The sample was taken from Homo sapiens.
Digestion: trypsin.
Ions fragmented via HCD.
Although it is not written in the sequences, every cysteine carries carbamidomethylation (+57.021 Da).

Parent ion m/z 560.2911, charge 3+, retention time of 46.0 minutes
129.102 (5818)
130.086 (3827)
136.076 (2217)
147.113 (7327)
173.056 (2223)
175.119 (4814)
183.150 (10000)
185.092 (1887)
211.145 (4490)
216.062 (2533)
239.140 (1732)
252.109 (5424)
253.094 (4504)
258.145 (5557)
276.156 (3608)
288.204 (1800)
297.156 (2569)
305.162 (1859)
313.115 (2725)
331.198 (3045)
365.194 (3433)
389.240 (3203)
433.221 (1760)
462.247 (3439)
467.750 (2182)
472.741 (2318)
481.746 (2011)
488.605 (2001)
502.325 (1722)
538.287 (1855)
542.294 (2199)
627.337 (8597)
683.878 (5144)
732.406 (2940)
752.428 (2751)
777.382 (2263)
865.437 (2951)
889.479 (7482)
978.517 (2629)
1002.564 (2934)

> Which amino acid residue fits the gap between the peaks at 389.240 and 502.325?
Observed 113.085, residue mass 113.084, matched to leucine or isoleucine (L/I).

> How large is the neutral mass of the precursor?
Neutral mass = 3 × (m/z − 1.00728) = 1677.851 Da.

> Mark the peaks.
147.113,y1
276.156,y2
389.240,y3
502.325,y4
752.428,y6
889.479,y7
1002.564,y8
627.337,y11^2
683.878,y12^2
732.406,y13^2
488.605,y13^3
216.062,b2
313.115,b3
129.102,y1-18
130.086,y1-17
258.145,y2-18
183.150,internal-PI-28
211.145,internal-PI
252.109,internal-GGH
365.194,internal-IGGH
462.247,internal-PIGGH
136.076,Y immonium

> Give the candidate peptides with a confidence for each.
(carb)-GDPIGGHIHSYLLEK
Probability correct: 0.99
Not ruled out: none